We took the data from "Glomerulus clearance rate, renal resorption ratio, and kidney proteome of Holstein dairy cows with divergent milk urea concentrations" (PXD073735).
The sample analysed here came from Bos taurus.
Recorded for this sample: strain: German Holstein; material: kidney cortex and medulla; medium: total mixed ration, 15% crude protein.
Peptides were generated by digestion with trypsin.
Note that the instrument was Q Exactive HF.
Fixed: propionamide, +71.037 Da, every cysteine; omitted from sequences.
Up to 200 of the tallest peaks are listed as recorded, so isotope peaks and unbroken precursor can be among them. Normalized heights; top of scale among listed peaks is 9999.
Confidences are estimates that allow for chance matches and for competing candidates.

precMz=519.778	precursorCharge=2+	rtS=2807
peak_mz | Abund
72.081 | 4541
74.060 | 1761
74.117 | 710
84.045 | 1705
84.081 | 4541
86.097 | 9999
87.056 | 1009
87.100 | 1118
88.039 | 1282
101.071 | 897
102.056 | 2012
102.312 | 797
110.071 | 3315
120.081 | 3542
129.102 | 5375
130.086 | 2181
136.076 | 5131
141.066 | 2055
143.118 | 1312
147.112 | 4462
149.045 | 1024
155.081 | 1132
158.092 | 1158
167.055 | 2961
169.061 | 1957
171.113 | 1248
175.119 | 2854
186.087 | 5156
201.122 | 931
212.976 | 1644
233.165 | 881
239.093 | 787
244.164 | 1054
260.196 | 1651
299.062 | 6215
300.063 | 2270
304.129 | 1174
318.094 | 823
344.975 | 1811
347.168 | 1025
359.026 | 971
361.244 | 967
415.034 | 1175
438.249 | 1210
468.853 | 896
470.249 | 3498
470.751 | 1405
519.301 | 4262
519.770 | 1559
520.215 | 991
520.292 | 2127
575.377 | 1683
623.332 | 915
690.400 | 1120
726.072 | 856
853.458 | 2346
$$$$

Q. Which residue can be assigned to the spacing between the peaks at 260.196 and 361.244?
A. The gap amounts to 101.048; the matching residue is threonine (T) at residue mass 101.048.

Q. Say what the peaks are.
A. 74.060 immonium T; 84.081 immonium K-17; 86.097 immonium L/I; 87.056 immonium N; 87.100 immonium L/I isotope; 88.039 immonium D; 129.102 y1-18; 130.086 y1-17; 136.076 immonium Y; 147.112 y1; 158.092 a2; 169.061 b2-17; 186.087 b2; 260.196 y2; 361.244 y3; 575.377 y5; 690.400 y6; 853.458 y7

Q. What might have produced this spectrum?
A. ANYDTLTLK (firm)

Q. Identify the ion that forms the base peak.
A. You are looking at immonium L/I at m/z 86.097, which corresponds to the immonium ion of leucine or isoleucine.

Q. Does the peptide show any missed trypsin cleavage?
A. The peptide contains none.

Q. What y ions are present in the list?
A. y1, y2, y3, y5, y6 and y7.

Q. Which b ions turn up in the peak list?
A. b2.